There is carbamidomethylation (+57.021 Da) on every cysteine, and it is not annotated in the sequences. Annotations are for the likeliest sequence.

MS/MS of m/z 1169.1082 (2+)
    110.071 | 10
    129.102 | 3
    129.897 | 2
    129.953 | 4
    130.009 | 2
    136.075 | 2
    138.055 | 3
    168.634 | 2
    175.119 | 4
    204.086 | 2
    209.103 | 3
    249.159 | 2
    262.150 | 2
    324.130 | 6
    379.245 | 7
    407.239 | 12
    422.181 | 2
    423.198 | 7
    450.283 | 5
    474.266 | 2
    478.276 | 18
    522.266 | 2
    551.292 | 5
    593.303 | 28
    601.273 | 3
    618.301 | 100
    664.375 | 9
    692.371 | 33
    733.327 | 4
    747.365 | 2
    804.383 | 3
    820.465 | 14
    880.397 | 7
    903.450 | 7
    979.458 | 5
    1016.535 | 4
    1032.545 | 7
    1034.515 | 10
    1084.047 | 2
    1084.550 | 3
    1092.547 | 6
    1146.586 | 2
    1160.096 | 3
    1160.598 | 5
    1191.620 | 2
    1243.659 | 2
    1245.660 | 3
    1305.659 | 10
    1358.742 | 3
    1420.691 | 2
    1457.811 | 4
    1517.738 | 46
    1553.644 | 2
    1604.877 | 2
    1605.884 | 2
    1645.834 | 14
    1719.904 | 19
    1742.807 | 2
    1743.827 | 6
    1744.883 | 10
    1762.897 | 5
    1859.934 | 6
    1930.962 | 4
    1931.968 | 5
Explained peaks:
110.071 → immonium H
175.119 → y1
209.103 → int HA
262.150 → y2
324.130 → int HAD
379.245 → a4
407.239 → b4
422.181 → y3
423.198 → int VHAD
450.283 → a5
478.276 → b5
593.303 → b6
601.273 → y5-NH3
618.301 → y5
664.375 → a7
692.371 → b7
733.327 → y6
820.465 → b8
880.397 → y7
979.458 → y8
1032.545 → b10
1034.515 → y18^2
1084.047 → y19^2
1084.550 → y19^2+i
1092.547 → y9
1146.586 → b11
1160.096 → precursor-H2O^2
1160.598 → precursor-NH3^2
1191.620 → y10
1245.660 → b12
1305.659 → y11
1358.742 → b13
1420.691 → y12
1457.811 → b14
1517.738 → y13
1604.877 → b15
1605.884 → b15+i
1645.834 → y14
1719.904 → b16
1859.934 → y16
1930.962 → y17
1931.968 → y17+i
Peptide matches: {"GLVHADVKPDNVLVFDPVCSR": 0.99}
Calculated mass: 2336.1947 Da
Matched intensity: 86%
Measured neutral mass: 2336.202 Da
Order taken from the database: G1-L2, P17-V18

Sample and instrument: Source organism: Homo sapiens. The sample: material: right atrium biopsy; clinical group: mitral valve regurgitation; fraction: 12. Digestion of the proteins employed trypsin. Spectra were recorded on Q Exactive using HCD fragmentation.